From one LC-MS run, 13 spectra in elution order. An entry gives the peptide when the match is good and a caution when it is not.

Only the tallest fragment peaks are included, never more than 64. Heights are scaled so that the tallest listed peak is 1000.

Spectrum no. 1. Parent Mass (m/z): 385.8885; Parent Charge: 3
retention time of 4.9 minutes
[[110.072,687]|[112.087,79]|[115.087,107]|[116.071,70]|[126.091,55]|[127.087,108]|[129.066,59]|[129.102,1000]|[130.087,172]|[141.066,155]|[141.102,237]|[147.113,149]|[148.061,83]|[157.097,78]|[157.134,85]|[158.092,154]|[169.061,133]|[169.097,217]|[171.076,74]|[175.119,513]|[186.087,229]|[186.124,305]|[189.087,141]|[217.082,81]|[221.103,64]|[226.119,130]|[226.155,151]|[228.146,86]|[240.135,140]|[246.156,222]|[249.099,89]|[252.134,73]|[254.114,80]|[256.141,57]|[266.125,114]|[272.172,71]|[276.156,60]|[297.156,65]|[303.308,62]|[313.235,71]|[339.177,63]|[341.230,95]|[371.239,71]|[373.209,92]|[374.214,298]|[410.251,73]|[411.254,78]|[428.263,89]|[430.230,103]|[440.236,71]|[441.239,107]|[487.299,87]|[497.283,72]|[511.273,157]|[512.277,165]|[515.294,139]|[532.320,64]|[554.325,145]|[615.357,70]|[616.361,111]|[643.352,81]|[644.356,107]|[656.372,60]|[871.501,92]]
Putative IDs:
* ANVGAGKK[Carbamidomethyl]PKE | 0.20
* ANVGAGK[Carbamidomethyl]KPKE | 0.15
Same sequence; the site is what is uncertain.
Peaks accounted for (first sequence): 148.061 = y1; 158.092 = a2; 169.061 = b2-NH3; 186.087 = b2; 276.156 = y2; 373.209 = y3; 871.501 = y8

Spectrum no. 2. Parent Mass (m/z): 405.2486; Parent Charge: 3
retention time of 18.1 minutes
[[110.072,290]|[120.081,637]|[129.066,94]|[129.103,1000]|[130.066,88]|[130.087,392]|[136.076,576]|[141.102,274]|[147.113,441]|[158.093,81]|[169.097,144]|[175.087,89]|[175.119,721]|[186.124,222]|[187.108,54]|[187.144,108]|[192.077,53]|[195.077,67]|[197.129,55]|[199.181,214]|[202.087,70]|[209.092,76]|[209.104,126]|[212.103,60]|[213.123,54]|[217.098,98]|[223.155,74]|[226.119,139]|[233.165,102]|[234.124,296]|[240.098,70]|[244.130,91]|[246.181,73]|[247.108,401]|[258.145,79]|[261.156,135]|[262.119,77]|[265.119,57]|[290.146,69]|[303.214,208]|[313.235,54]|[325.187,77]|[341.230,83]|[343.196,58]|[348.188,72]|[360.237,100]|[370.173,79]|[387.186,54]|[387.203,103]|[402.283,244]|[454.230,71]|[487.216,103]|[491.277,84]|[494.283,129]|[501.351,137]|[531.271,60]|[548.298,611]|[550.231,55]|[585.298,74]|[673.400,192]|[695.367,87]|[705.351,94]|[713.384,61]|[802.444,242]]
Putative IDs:
* LIK[Carbamidomethyl]EGDVVKR | 0.75
Peaks accounted for: 158.093 = y1-NH3; 175.119 = y1; 199.181 = a2; 303.214 = y2; 348.188 = b6-H2O++; 402.283 = y3; 487.216 = internal K[Carbamidomethyl]EGD; 494.283 = y8++; 501.351 = y4; 673.400 = y6; 695.367 = b6-H2O; 713.384 = b6; 802.444 = y7

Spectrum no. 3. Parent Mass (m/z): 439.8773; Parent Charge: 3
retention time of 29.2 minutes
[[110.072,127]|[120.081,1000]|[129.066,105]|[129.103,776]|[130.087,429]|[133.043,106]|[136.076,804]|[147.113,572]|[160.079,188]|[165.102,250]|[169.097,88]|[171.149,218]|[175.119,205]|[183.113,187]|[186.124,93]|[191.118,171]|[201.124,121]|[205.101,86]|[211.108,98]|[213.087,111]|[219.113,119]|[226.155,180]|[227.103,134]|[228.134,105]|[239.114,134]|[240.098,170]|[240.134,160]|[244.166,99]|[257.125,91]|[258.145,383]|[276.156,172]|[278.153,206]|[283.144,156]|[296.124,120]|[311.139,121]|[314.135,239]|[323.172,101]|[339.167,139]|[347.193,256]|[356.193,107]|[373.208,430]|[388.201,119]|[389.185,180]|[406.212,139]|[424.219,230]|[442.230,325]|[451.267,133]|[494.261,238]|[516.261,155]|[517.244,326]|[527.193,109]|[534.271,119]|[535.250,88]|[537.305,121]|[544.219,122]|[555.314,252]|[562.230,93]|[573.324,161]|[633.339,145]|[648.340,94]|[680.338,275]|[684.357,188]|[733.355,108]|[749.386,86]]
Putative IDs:
* C[Carbamidomethyl]DK[Carbamidomethyl]TVYFAEK | 0.50
* [Carbamidomethyl]-C[Carbamidomethyl]DKTVYFAEK | 0.20
Same sequence; the site is what is uncertain.
Peaks accounted for (first sequence): 120.081 = imm. F; 129.103 = y1-H2O; 130.087 = y1-NH3; 133.043 = a1; 136.076 = imm. Y; 147.113 = y1; 258.145 = y2-H2O; 276.156 = y2; 347.193 = y3; 494.261 = y4; 544.219 = b4-H2O; 562.230 = b4

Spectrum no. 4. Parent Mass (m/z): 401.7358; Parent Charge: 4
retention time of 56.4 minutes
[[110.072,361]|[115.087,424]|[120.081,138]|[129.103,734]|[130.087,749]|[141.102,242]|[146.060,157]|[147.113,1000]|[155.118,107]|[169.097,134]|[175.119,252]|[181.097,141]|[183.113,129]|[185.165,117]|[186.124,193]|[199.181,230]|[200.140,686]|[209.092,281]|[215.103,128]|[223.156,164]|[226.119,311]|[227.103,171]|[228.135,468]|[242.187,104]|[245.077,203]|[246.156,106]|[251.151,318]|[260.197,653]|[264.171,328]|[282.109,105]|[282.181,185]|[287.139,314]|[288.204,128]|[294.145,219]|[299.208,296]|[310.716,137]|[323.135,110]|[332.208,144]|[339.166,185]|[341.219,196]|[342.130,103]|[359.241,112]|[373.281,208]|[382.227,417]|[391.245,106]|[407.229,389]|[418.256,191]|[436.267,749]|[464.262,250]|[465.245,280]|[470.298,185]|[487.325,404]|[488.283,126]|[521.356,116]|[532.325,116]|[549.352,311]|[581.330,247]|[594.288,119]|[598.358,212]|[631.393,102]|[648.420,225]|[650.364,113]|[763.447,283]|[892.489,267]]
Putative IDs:
* LK[Carbamidomethyl]HLVDEPQNLIK | 0.40
* [Carbamidomethyl]-LKHLVDEPQNLIK | 0.30
Same sequence; the site is what is uncertain.
Peaks accounted for (first sequence): 110.072 = imm. H; 129.103 = y1-H2O; 130.087 = y1-NH3; 141.102 = b2-H2O++; 147.113 = y1; 200.140 = internal NL-CO; 209.092 = internal EP-H2O; 215.103 = internal VD; 223.156 = internal HL-CO; 226.119 = internal PQ; 227.103 = internal EP; 228.135 = internal NL; 242.187 = y2-H2O; 245.077 = internal DE; 251.151 = internal HL; 260.197 = y2; 282.181 = b2-NH3; 299.208 = b2; 341.219 = internal NLI; 342.130 = internal DEP; 373.281 = y3; 382.227 = b6++; 418.256 = b3-H2O; 436.267 = b3; 465.245 = internal HLVD; 470.298 = y4-NH3; 487.325 = y4; 521.356 = a4; 532.325 = b4-NH3; 549.352 = b4; 598.358 = y5-NH3; 631.393 = b5-NH3; 648.420 = b5; 763.447 = b6; 892.489 = b7

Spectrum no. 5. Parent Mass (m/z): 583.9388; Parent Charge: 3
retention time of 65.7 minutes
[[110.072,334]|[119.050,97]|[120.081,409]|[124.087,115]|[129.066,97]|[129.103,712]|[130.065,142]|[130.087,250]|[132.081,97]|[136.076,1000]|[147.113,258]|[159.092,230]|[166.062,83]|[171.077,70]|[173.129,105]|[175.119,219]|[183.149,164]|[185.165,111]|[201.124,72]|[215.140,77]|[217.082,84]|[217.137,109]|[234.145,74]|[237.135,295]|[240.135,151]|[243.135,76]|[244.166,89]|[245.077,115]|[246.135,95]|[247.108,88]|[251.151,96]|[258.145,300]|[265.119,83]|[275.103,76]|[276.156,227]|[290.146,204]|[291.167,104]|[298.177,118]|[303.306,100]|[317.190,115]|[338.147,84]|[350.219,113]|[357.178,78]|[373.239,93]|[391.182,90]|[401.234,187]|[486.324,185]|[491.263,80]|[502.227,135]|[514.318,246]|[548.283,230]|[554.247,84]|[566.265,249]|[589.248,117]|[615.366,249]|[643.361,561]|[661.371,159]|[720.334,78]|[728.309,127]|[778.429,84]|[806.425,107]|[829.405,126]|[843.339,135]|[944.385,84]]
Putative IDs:
* RMLLEYTDSSYDEK | 0.99
Modified residues: none
Molecular formula: C75H116N18O28S
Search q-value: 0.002
Taxon: Mus musculus
Peaks accounted for: 129.103 = y1-H2O; 130.087 = y1-NH3; 136.076 = imm. Y; 147.113 = y1; 258.145 = y2-H2O; 276.156 = y2; 373.239 = a3; 391.182 = y3; 401.234 = b3; 486.324 = a4; 514.318 = b4; 554.247 = y4; 615.366 = a5; 643.361 = b5; 728.309 = y6; 778.429 = a6; 806.425 = b6; 843.339 = y7; 944.385 = y8

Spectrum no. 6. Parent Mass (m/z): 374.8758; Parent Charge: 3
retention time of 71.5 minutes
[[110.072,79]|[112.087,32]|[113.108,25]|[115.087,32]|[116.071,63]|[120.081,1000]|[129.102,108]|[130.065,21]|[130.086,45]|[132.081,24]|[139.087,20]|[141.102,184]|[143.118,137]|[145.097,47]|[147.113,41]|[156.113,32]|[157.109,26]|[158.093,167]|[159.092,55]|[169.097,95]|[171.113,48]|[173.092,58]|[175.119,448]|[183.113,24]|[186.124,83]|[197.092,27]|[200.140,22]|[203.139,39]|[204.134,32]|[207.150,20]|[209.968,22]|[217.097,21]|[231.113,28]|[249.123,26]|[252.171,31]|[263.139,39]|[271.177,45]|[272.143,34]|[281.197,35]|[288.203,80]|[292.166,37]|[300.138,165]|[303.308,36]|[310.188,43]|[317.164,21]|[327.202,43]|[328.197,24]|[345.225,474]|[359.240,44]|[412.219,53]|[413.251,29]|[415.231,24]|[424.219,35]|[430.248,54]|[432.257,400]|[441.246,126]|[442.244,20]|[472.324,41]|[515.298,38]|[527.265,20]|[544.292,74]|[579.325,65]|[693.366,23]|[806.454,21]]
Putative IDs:
* MK[Carbamidomethyl]LNFSGLR | 0.35
* [Carbamidomethyl]-MKLNFSGLR | 0.35
Same sequence; the site is what is uncertain.
Peaks accounted for (first sequence): 112.087 = imm. R-NH3; 120.081 = imm. F; 143.118 = internal GL-CO; 157.109 = y1-H2O; 158.093 = y1-NH3; 171.113 = internal GL; 175.119 = y1; 271.177 = y2-NH3; 288.203 = y2; 300.138 = b2-NH3; 317.164 = b2; 328.197 = y3-NH3; 345.225 = y3; 413.251 = internal K[Carbamidomethyl]LN; 415.231 = y4-NH3; 430.248 = b3; 432.257 = y4; 527.265 = b4-NH3; 544.292 = b4; 579.325 = y5; 693.366 = y6; 806.454 = y7

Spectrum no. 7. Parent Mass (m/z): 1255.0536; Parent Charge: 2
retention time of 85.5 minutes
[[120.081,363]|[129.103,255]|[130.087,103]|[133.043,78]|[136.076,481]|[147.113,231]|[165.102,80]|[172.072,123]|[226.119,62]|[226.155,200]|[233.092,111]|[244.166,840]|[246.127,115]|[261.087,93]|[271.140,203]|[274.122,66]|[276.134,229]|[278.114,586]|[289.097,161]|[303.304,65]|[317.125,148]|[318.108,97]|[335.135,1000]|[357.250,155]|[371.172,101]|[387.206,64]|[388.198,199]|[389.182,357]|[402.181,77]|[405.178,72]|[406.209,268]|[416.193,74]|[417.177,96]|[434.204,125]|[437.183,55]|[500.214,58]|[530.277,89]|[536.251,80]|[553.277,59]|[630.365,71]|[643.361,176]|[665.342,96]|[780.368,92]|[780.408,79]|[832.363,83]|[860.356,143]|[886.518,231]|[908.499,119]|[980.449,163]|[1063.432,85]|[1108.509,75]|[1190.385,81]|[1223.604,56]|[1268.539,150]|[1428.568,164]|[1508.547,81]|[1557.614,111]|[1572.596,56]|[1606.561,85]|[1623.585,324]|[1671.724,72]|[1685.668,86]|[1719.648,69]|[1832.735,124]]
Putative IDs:
* YNGVFQEC[Carbamidomethyl]C[Carbamidomethyl]QAEDKGAC[Carbamidomethyl]LLPK with a sodium ion in place of a proton (+21.982 Da); the site is not settled | 0.90
Taxon: Bos taurus
Peaks accounted for: 120.081 = imm. F; 129.103 = y1-H2O; 130.087 = y1-NH3; 133.043 = imm. C(cam); 136.076 = imm. Y; 147.113 = y1; 172.072 = internal NG; 226.155 = y2-H2O; 244.166 = y2; 246.127 = internal C[Carbamidomethyl]L-CO; 261.087 = b2-NH3; 271.140 = internal NGV; 274.122 = internal C[Carbamidomethyl]L; 276.134 = internal FQ; 278.114 = b2; 289.097 = internal C[Carbamidomethyl]Q; 317.125 = b3-H2O; 318.108 = b3-NH3; 335.135 = b3; 357.250 = y3; 387.206 = internal C[Carbamidomethyl]LL; 402.181 = internal GAC[Carbamidomethyl]L; 405.178 = internal FQE; 406.209 = a4; 416.193 = b4-H2O; 417.177 = b4-NH3; 434.204 = b4; 630.365 = y5; 886.518 = y8; 1223.604 = y11; 1508.547 = b12; 1606.561 = b13-NH3; 1623.585 = b13; 1671.724 = y14

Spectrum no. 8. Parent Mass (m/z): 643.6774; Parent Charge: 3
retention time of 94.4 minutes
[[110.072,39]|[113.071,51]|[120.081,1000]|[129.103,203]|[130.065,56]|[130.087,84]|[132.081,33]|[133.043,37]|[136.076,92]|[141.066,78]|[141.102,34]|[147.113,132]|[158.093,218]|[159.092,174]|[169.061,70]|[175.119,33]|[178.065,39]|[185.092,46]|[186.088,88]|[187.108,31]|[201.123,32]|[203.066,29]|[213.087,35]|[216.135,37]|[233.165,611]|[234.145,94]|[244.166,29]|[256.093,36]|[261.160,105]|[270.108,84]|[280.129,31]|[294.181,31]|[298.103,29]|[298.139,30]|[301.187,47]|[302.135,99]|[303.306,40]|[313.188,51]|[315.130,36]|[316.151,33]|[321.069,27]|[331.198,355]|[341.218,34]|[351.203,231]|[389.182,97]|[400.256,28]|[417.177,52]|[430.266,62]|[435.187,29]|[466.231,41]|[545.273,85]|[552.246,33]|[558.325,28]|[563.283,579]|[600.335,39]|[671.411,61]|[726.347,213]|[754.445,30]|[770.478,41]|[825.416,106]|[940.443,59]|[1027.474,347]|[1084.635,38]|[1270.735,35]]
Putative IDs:
* NAEGTWSVEK[Carbamidomethyl]VIQVPSK | 0.65
* NAEGTWSVE[Carbamidomethyl]KVIQVPSK | 0.05
Same sequence; the site is what is uncertain.
Peaks accounted for (first sequence): 129.103 = y1-H2O; 130.087 = y1-NH3; 147.113 = y1; 158.093 = a2; 159.092 = imm. W; 169.061 = b2-NH3; 186.088 = b2; 216.135 = y2-H2O; 234.145 = y2; 298.103 = b3-NH3; 298.139 = internal SVE-H2O; 313.188 = y3-H2O; 315.130 = b3; 316.151 = internal SVE; 331.198 = y3; 341.218 = internal VIQ; 430.266 = y4; 558.325 = y5; 671.411 = y6; 770.478 = y7; 1084.635 = y9; 1270.735 = y11

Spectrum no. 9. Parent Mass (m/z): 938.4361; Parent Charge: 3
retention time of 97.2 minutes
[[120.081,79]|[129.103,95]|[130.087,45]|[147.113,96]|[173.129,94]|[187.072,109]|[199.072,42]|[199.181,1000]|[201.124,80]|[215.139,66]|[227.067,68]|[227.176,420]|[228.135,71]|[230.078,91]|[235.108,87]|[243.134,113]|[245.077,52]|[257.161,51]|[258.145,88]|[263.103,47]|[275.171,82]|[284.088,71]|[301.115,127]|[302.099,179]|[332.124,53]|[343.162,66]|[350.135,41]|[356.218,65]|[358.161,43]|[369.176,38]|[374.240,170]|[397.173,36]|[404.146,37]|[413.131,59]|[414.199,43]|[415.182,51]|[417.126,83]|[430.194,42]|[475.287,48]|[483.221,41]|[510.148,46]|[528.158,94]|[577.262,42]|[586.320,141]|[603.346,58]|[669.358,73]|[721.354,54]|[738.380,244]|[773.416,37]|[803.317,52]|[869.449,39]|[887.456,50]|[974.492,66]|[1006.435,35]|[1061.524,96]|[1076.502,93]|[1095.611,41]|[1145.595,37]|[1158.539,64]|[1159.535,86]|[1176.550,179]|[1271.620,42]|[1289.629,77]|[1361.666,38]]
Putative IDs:
* LLEDGE[Carbamidomethyl]DFSLNDALDSSNSMQTVQK | 0.20
* LLEDGED[Carbamidomethyl]FSLNDALDSSNSMQTVQK | 0.05
* LLED[Carbamidomethyl]GEDFSLNDALDSSNSMQTVQK | 0.05
Same sequence; the site is what is uncertain.
Peaks accounted for (first sequence): 120.081 = imm. F; 129.103 = y1-H2O; 130.087 = y1-NH3; 147.113 = y1; 173.129 = internal SL-CO; 187.072 = internal DA; 199.181 = a2; 201.124 = internal SL; 215.139 = internal LE-CO; 227.067 = internal ED-H2O; 227.176 = b2; 228.135 = internal LN; 230.078 = internal ND; 235.108 = internal FS; 243.134 = internal LE; 245.077 = internal ED; 257.161 = y2-H2O; 258.145 = y2-NH3; 263.103 = internal DF; 275.171 = y2; 284.088 = internal E[Carbamidomethyl]D-H2O; 301.115 = internal NDA; 302.099 = internal E[Carbamidomethyl]D; 332.124 = internal DFS-H2O; 343.162 = internal LND; 350.135 = internal DFS; 356.218 = b3; 358.161 = internal LED; 374.240 = y3; 414.199 = internal LNDA; 415.182 = internal LEDG; 430.194 = internal SLND; 475.287 = y4; 586.320 = y5-NH3; 603.346 = y5; 1158.539 = b10-H2O; 1159.535 = b10-H2O isotope; 1176.550 = b10

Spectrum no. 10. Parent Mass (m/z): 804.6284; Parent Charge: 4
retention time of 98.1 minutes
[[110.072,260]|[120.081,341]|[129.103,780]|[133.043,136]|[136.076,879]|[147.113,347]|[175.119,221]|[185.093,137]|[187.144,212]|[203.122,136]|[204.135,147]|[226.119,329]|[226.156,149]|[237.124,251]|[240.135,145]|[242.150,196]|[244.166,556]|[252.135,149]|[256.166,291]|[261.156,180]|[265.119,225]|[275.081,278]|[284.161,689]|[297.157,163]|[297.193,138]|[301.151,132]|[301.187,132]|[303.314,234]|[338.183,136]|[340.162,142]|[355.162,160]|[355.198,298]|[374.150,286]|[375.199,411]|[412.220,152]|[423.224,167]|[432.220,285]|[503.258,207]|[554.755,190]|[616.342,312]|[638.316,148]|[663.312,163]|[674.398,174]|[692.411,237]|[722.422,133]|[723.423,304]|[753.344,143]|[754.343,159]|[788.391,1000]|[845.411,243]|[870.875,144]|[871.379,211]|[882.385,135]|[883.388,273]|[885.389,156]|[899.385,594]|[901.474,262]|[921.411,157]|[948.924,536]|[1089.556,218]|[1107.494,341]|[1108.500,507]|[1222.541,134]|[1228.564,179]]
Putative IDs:
* C[Carbamidomethyl]NVSSLHTSH[Carbamidomethyl]C[Carbamidomethyl]LASGEVMVSTLGDLQGNGK | 0.20
* C[Carbamidomethyl]NVSSLH[Carbamidomethyl]TSHC[Carbamidomethyl]LASGEVMVSTLGDLQGNGK | 0.15
Same sequence; the site is what is uncertain.
Peaks accounted for (first sequence): 110.072 = imm. H; 129.103 = y1-H2O; 133.043 = a1; 147.113 = y1; 204.135 = y2; 252.135 = y5++; 275.081 = b2; 301.151 = y3-NH3; 338.183 = internal SLH; 374.150 = b3; 375.199 = y4; 503.258 = y5; 616.342 = y6; 788.391 = y8; 882.385 = b8-NH3; 899.385 = b16++; 901.474 = y9; 948.924 = b17++; 1089.556 = y11; 1107.494 = b20++

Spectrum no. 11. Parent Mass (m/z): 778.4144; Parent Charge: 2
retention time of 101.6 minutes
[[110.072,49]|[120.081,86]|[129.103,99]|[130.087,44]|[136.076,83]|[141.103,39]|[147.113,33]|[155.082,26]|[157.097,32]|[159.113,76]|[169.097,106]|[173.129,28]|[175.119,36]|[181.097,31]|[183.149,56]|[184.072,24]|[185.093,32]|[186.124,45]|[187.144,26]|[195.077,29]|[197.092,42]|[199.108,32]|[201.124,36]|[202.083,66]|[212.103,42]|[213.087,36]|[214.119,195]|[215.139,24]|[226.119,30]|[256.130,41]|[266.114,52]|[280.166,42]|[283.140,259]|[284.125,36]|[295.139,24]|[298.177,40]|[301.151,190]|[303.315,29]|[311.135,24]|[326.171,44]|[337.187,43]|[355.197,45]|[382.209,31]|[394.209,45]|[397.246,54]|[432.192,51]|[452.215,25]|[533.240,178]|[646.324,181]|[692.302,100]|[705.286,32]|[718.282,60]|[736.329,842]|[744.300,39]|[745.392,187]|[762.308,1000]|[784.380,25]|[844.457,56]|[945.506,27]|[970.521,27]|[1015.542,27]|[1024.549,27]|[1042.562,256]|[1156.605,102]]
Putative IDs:
* VNSVNPTVVLTD[Dehydrated]MGK | 0.70
* VNSVNPTVVLT[Dehydrated]DMGK | 0.05
Same sequence; the site is what is uncertain.
Peaks accounted for (first sequence): 129.103 = y1-H2O; 130.087 = y1-NH3; 147.113 = y1; 186.124 = a2; 197.092 = b2-NH3; 214.119 = b2; 280.166 = internal PTV-H2O; 283.140 = b3-H2O; 284.125 = b3-NH3; 298.177 = internal PTV; 301.151 = b3; 382.209 = b4-H2O; 397.246 = internal PTVV; 432.192 = y4; 533.240 = y5; 646.324 = y6; 745.392 = y7; 844.457 = y8; 945.506 = y9; 1024.549 = y10-H2O; 1042.562 = y10; 1156.605 = y11

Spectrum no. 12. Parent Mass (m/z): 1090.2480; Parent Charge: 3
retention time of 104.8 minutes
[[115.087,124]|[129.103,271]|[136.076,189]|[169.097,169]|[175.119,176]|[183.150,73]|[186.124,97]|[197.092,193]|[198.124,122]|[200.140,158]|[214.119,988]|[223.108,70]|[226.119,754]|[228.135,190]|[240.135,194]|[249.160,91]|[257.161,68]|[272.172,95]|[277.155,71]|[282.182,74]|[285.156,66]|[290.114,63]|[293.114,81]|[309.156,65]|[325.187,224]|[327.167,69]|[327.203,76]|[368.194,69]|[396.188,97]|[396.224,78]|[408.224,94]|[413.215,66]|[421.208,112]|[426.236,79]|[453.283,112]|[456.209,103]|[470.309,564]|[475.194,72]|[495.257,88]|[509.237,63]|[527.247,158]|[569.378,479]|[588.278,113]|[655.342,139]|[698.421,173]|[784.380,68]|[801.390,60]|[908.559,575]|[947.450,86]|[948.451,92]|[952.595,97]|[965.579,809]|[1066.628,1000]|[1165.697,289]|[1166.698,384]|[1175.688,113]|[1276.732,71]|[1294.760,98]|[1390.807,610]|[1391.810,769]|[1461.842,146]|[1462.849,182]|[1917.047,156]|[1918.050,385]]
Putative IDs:
* VNIGGAGSYIYEKPQTEAPQVTGPIEVPVVR | 0.90
Modified residues: none
Molecular formula: C147H234N38O46
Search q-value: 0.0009
Taxon: Mus musculus
Peaks accounted for: 136.076 = imm. Y; 169.097 = internal AP; 175.119 = y1; 186.124 = a2; 197.092 = b2-NH3; 198.124 = internal PQ-CO; 200.140 = internal NI-CO; 214.119 = b2; 226.119 = internal PQ; 228.135 = internal NI; 249.160 = internal YI-CO; 257.161 = y2-NH3; 277.155 = internal YI; 285.156 = internal NIG; 293.114 = internal YE; 309.156 = internal PQT-H2O; 325.187 = internal PQV; 327.167 = internal PQT; 327.203 = b3; 396.224 = internal APQV; 421.208 = internal YEK; 426.236 = internal PQVT; 453.283 = y4-NH3; 456.209 = internal PQTE; 470.309 = y4; 495.257 = b6-NH3; 527.247 = internal SYIY; 569.378 = y5; 698.421 = y6; 801.390 = b9-H2O; 908.559 = y8; 965.579 = y9; 1066.628 = y10; 1165.697 = y11; 1166.698 = y11 isotope; 1276.732 = y12-NH3; 1390.807 = y13; 1391.810 = y13 isotope; 1461.842 = y14; 1462.849 = y14 isotope; 1917.047 = y18

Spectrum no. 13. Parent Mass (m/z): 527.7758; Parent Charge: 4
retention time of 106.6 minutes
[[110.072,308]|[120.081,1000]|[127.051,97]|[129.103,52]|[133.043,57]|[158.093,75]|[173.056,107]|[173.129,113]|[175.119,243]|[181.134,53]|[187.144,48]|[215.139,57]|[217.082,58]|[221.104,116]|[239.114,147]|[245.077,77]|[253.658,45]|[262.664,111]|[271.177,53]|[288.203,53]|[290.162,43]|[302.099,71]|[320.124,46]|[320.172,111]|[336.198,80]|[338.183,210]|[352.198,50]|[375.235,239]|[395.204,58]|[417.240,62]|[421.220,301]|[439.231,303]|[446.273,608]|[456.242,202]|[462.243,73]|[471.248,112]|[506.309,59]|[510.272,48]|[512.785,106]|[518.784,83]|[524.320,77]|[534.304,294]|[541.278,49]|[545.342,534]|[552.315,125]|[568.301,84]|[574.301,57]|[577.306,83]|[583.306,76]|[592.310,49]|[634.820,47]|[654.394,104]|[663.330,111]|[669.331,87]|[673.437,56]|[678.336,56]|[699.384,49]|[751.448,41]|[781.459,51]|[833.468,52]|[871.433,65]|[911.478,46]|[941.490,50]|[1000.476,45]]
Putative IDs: unknown

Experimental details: Organism of origin: Mus musculus. Proteomic comparison of isolated lung alveolar type 2 cells from postnatal day 21 mice. Mice carry the surfactant protein C I73T knock-in mutation, with or without AT2-specific Emc3 deletion, and are compared with controls. The aim is to see how Emc3 loss changes the proteome altered by the mutation. The sample: strain: C57BL/6J; material: isolated lung alveolar type 2 cells; genotype: wild type (WT/CreERT). Proteolysis: trypsin. Which instrument and fragmentation? Q Exactive HF and HCD.